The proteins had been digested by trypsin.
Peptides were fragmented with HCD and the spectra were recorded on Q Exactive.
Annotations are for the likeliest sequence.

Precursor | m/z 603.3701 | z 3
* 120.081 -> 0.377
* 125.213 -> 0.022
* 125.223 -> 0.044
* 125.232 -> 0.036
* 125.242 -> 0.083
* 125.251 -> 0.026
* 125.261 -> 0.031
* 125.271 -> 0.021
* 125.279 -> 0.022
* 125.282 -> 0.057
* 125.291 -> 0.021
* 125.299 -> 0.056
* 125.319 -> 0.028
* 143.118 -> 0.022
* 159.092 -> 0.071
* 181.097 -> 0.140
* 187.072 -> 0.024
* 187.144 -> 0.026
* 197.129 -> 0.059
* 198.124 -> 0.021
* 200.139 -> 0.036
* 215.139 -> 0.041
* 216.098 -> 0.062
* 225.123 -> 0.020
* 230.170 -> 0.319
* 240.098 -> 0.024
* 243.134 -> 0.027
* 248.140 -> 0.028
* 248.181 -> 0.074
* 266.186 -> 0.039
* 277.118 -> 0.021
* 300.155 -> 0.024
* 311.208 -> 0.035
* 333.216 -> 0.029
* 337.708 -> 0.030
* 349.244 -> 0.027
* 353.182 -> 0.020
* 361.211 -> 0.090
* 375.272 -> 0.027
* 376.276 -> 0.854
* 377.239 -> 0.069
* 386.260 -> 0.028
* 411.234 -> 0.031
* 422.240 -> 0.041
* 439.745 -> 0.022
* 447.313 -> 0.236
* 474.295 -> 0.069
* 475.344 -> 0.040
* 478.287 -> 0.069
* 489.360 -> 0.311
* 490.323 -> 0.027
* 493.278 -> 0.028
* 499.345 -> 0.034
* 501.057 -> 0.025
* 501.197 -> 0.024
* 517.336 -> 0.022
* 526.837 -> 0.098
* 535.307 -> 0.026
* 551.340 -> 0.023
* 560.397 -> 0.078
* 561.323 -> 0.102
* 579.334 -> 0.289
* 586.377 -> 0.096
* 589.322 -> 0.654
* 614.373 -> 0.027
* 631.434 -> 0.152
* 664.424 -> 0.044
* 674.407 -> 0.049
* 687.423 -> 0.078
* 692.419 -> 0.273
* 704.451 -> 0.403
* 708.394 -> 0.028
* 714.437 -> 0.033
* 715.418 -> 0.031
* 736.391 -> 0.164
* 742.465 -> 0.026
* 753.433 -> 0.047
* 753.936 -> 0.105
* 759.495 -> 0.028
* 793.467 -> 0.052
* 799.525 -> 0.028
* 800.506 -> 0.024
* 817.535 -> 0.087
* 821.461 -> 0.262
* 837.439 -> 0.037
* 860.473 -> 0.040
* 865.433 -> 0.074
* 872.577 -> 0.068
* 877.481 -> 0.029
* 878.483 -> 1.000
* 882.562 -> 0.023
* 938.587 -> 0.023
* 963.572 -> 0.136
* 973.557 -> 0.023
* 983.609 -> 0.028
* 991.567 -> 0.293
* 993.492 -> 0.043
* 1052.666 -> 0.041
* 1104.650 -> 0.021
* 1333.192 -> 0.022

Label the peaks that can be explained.
376.276 y1+, 489.360 y2+, 704.451 y4+, 817.535 y5+, 377.239 b1+, 478.287 b2+, 579.334 b3+, 692.419 b4+, 821.461 b5+, 878.483 b6+, 991.567 b7+, 1104.650 b8+, 586.377 y3-NH3+, 687.423 y4-NH3+, 799.525 y5-H2O+, 800.506 y5-NH3+, 561.323 b3-H2O+, 674.407 b4-H2O+, 860.473 b6-H2O+, 973.557 b7-H2O+, 349.244 a1+, 551.340 a3+, 664.424 a4+, 793.467 a5+, 963.572 a7+, 187.072 internal EG, 187.144 internal TL-CO, 197.129 internal TL-H2O, 215.139 internal TL, 216.098 internal TN, 225.123 internal LE-H2O, 243.134 internal LE, 300.155 internal LEG, 120.081 immonium F, 230.170 whole tag

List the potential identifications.
[+229.1629]-FTTLEGLLTNIK[+229.1629]
Reliability: 0.99

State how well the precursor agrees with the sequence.
Error in ppm: +1.3 (calculated m/z 603.3693).

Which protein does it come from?
Zinc finger ZPR1-type domain-containing protein (A0A8C5FTU5), residues 378 to 389.

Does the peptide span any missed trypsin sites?
Zero.

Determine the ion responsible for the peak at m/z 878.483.
m/z 878.483 is due to b6+, that is, the first 6 residues (FTTLEG), charge 1+.